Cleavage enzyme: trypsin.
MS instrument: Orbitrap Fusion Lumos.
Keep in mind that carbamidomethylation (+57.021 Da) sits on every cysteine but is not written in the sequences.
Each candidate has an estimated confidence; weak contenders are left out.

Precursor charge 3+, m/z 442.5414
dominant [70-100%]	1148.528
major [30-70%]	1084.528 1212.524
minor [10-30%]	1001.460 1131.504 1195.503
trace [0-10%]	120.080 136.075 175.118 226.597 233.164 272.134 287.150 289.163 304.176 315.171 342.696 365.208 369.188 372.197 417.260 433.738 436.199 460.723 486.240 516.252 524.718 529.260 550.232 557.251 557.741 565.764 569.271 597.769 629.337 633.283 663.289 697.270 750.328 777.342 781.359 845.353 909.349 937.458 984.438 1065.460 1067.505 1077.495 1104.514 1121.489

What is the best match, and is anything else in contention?
#1 IFRPDM(ox)NM(ox)NR: almost certain

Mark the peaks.
120.080 imm. F; 175.118 y1; 233.164 a2; 272.134 y2-NH3; 289.163 y2; 315.171 b5++; 369.188 internal-RPD; 372.197 y3-CH4SO; 417.260 b3; 436.199 y3; 486.240 y4-CH4SO; 516.252 internal-FRPD; 524.718 y8-NH3++; 550.232 y4; 597.769 y9-H2O++; 629.337 b5; 697.270 y5; 845.353 y7-CH4SO; 909.349 y7; 1065.460 y8; 1148.528 y9-CH4SO; 1195.503 y9-NH3; 1212.524 y9